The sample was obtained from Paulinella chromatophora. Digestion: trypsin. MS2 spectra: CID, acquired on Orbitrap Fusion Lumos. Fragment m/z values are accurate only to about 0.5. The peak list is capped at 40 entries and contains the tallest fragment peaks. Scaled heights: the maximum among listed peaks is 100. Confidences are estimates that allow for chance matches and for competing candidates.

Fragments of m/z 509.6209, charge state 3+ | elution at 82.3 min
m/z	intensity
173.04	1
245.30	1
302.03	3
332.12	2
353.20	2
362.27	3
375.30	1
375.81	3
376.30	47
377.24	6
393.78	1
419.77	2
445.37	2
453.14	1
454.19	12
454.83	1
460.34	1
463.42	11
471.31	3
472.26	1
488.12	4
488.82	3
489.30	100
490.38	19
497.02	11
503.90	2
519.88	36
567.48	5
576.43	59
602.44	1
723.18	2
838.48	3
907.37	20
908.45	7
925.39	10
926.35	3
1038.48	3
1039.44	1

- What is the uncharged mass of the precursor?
  Take the m/z, subtract 1.00728, multiply what remains by 3, and you get 1525.841 Da.

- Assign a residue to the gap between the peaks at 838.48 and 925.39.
  It works out to 86.91, which fits serine (S) (residue mass 87.03).

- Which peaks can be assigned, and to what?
  376.30 [y1 +K(tmt)], 302.03 [y3 2+ +IL], 723.18 [b5], 362.27 [b5 2+], 838.48 [b6 +D], 925.39 [b7 +S], 463.42 [b7 2+], 353.20 [b5-H2O 2+], 907.37 [b7-H2O], 454.19 [b7-H2O 2+], 567.48 [b9-H2O 2+], 489.30 [y2 or b3], 519.88 [y7 2+ or b8 2+], 576.43 [b9 2+ or b4], 377.24 [y1 iso1], 908.45 [b7-H2O iso1], 926.35 [b7 iso1]

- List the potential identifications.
  (tmt)-SGDSFDSILK(tmt) 0.99